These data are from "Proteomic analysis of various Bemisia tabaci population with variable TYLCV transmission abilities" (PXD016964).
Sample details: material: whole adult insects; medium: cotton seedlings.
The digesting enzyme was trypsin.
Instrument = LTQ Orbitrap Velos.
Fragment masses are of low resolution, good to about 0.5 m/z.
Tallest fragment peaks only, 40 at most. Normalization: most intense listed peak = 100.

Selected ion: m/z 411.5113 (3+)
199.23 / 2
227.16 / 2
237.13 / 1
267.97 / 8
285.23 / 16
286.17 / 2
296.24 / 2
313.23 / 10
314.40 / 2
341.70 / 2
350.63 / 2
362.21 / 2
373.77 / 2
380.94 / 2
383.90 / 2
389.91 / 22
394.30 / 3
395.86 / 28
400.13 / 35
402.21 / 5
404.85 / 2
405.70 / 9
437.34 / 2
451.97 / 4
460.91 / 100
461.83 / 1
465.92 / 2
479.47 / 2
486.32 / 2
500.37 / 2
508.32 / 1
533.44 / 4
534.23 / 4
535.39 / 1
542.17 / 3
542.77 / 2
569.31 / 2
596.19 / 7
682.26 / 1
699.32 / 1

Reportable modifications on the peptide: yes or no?
Yes: methylthio (MMTS) blocking on C1.

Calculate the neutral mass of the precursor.
1231.512 Da [(m/z − 1.00728) × 3].

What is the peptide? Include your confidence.
- C(+45.99)YTREPFDR: confident, 99%

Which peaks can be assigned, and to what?
460.91  y7++
389.91  b6-H2O++
285.23  a2
313.23  b2
405.70  precursor-H2O+++
267.97  y4++
533.44  y8-H2O++
451.97  y7-H2O++
437.34  y3

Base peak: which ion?
m/z 460.91 is due to y7++, that is, the last 7 residues (TREPFDR), charge 2+.

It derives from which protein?
Uncharacterized protein (A0A9E8AG54), residues 131 to 139; it is shared, with other genes numbering 3.

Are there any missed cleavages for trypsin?
Number missed: 1, directly after R4.